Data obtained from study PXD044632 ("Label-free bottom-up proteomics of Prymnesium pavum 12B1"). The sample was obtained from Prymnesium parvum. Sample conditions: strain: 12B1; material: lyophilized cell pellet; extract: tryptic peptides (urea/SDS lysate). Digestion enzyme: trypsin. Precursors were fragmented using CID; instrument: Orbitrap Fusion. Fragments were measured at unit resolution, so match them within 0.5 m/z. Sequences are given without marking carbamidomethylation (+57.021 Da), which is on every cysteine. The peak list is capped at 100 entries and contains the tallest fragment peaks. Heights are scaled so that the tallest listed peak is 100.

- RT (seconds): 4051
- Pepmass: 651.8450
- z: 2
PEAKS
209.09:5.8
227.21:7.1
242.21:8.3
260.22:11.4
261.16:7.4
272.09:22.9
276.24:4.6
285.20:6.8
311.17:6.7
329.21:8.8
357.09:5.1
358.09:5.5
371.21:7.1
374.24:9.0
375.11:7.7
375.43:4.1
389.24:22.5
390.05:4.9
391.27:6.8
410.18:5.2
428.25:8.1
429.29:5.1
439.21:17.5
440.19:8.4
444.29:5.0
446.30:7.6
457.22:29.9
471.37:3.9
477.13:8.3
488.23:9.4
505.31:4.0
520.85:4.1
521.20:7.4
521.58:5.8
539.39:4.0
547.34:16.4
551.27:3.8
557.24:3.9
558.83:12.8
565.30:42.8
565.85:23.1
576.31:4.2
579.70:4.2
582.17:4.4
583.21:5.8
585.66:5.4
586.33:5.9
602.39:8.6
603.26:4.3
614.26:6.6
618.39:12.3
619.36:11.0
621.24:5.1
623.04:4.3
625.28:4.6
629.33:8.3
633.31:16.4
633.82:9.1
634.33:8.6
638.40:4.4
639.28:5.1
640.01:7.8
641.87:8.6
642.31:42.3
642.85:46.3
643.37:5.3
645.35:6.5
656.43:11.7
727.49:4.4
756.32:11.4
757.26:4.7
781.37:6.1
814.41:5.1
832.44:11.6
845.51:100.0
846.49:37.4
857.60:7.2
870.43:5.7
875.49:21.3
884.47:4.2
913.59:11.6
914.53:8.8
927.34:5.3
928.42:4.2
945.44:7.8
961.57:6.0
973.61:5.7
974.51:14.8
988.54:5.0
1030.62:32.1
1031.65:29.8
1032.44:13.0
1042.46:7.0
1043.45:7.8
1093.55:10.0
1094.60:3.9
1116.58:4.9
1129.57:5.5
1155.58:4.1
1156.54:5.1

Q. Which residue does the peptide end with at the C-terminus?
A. K, lysine.

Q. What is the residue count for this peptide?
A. 13 amino acid residues.

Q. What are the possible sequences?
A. SVAAVEQATADLK, very high, 99%

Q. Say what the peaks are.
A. 260.22: y2 | 446.30: y4 | 547.34: y5 | 618.39: y6 | 875.49: y8 | 974.51: y9 | 1116.58: y11 | 558.83: y11++ | 329.21: b4 | 428.25: b5 | 557.24: b6 | 756.32: b8 | 1043.45: b11 | 1156.54: b12 | 242.21: y2-H2O | 311.17: b4-H2O | 410.18: b5-H2O | 539.39: b6-H2O | 642.85: p-H2O++ | 757.26: b8 isotope